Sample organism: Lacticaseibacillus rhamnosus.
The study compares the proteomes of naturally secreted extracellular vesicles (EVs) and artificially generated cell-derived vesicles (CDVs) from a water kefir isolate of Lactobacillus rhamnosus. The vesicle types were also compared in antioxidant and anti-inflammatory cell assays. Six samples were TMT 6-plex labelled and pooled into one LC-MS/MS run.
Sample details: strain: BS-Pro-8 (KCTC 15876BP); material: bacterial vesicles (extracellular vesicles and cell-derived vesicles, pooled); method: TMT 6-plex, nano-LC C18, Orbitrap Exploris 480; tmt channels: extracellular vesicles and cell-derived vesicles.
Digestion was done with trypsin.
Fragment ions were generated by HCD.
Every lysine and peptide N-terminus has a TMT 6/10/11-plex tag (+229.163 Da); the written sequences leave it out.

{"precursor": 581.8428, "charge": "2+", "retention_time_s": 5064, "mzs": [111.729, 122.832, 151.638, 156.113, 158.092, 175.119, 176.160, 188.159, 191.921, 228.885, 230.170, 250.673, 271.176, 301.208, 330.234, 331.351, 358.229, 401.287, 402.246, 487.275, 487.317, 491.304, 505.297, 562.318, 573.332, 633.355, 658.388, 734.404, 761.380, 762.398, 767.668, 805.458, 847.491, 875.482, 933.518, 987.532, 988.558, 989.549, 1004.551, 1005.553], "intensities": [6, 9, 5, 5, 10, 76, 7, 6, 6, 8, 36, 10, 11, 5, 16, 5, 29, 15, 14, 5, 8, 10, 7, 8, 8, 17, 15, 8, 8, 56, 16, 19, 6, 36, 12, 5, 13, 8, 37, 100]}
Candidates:
  QFGAEIIR 99%
Chemical formula: C50[13C]4H88N13[15N]O14
Monoisotopic mass: 1161.6709 Da
Precursor mass error: +0.1 ppm
Intensity explained: 56%
Bond coverage: 7 of 7
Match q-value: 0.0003
Taxon: Lacticaseibacillus rhamnosus
Neutral mass: 1161.671 Da
Order not shown by the fragments: none
Fragment ions: 158.092 = y1-NH3 | 175.119 = y1 | 230.170 = intact tag | 271.176 = y2-NH3 | 330.234 = a1 | 358.229 = b1 | 401.287 = y3 | 505.297 = b2 | 562.318 = b3 | 573.332 = parent-NH3^2 | 633.355 = b4 | 658.388 = y6 | 734.404 = a5 | 762.398 = b5 | 805.458 = y7 | 847.491 = a6 | 875.482 = b6 | 988.558 = b7